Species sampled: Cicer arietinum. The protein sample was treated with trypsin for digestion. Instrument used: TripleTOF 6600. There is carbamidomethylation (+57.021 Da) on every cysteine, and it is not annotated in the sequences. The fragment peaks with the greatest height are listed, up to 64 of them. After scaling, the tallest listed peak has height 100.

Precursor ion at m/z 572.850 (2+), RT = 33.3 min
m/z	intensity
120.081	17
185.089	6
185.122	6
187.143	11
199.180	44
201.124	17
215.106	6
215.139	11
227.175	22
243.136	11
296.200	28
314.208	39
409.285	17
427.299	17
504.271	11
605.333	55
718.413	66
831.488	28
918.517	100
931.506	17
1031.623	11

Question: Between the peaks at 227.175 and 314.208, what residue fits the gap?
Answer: Taking the difference yields 87.033, in agreement with serine (S), residue mass 87.032.

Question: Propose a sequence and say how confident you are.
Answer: ILSLLTSEIR
Confidence in the match: 99%

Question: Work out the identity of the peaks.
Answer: 504.271 -> y4, 605.333 -> y5, 718.413 -> y6, 831.488 -> y7, 918.517 -> y8, 1031.623 -> y9, 227.175 -> b2, 314.208 -> b3, 427.299 -> b4, 296.200 -> b3-H2O, 409.285 -> b4-H2O, 199.180 -> a2, 187.143 -> int(LT-CO), 201.124 -> int(LS), 215.139 -> int(LT), 243.136 -> int(EI)

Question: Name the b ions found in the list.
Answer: b2, b3 and b4.

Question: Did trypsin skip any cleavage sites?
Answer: Count: 0.

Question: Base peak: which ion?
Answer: The identity of the m/z 918.517 peak is y8: the last 8 residues (SLLTSEIR), charge 1+.